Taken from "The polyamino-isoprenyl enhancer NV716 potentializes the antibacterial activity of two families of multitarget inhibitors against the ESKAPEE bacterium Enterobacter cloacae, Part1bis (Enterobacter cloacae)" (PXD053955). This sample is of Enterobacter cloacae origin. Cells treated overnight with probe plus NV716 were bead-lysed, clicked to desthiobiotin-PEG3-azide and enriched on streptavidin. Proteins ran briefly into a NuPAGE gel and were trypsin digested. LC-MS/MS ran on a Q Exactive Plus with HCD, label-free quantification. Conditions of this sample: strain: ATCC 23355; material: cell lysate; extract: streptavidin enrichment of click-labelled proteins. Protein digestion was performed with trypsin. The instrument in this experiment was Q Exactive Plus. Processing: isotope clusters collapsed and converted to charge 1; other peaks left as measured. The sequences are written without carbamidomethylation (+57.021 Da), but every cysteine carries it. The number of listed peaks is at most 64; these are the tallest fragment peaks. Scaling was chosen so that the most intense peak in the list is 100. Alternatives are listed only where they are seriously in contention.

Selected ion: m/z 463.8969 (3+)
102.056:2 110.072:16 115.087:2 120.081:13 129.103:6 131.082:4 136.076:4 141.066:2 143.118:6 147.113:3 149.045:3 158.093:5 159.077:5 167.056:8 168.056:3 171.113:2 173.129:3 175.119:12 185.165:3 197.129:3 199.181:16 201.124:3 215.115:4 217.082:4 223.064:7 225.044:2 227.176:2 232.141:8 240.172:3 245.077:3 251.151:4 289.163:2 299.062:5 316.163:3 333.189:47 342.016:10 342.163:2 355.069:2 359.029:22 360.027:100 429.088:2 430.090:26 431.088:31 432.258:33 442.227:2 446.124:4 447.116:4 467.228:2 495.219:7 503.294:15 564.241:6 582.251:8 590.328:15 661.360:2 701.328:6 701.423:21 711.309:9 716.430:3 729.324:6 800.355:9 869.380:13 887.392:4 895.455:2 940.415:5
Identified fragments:
immonium E 102.056
immonium H 110.072
immonium F 120.081
AS-CO internal 131.082
AS-H2O internal 141.066
AV-CO internal 143.118
y1-NH3 158.093
AS internal 159.077
AV internal 171.113
VT-CO internal 173.129
y1 175.119
VT internal 201.124
y2-NH3 215.115
a2 217.082
y2 232.141
b2 245.077
LH internal 251.151
y3-NH3 316.163
y3 333.189
y4 432.258
a4 467.228
b4 495.219
y5 503.294
b5-H2O 564.241
b5 582.251
y6 590.328
y7 661.360
a6 701.328
b6-H2O 711.309
b6 729.324
b7 800.355
b8-H2O 869.380
b8 887.392
y9 895.455
b9-H2O 940.415
Ranking:
  DELHSFASAVTGR (secure)
Theoretical neutral mass: 1388.6684 Da
Precursor error: +0.3 ppm
Bonds covered: 10 of 12
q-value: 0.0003
Precursor neutral mass: 1388.669 Da
Order taken from the database: D1-E2, L3-H4